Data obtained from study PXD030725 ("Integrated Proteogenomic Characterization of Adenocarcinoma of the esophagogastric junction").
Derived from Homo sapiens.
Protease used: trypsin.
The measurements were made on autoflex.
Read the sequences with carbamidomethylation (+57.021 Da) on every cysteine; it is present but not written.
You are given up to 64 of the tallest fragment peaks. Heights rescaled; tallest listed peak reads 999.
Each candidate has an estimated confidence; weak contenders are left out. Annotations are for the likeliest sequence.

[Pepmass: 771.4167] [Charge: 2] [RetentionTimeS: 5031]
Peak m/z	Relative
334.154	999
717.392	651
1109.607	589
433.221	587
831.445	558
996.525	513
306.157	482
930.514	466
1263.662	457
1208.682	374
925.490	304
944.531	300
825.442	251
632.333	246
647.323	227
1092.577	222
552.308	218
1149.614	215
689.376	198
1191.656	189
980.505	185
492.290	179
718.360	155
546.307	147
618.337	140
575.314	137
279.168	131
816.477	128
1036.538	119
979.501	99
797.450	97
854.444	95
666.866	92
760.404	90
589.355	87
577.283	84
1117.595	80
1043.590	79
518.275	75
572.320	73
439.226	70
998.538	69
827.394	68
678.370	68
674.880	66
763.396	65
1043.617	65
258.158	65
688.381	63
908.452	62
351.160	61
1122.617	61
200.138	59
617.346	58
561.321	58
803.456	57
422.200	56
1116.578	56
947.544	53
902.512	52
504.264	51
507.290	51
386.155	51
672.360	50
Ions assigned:
279.17 y2
717.39 y6
854.44 y7
925.49 y8
996.53 y9
1109.61 y10
1208.68 y11
334.15 b2
433.22 b3
546.31 b4
617.35 b5
688.38 b6
825.44 b7
1036.54 b9
1149.61 b10
575.31 b10(2+)
1263.66 b11
632.33 b11(2+)
908.45 y8-NH3
979.50 y9-NH3
1092.58 y10-NH3
1191.66 y11-NH3
689.38 y12-NH3(2+)
306.16 a2
797.45 a7
First choice: FWVLAAHPNLNLF - high, 99%
PTMs: none; Elemental formula: C77H108N18O16; Calculated monoisotopic mass: 1540.8191 Da; Intensity explained: 62%; Bond coverage: 9 of 12; From protein: Coatomer subunit alpha (COPA, P53621); Organism: Homo sapiens; Precursor neutral mass: 1540.819 Da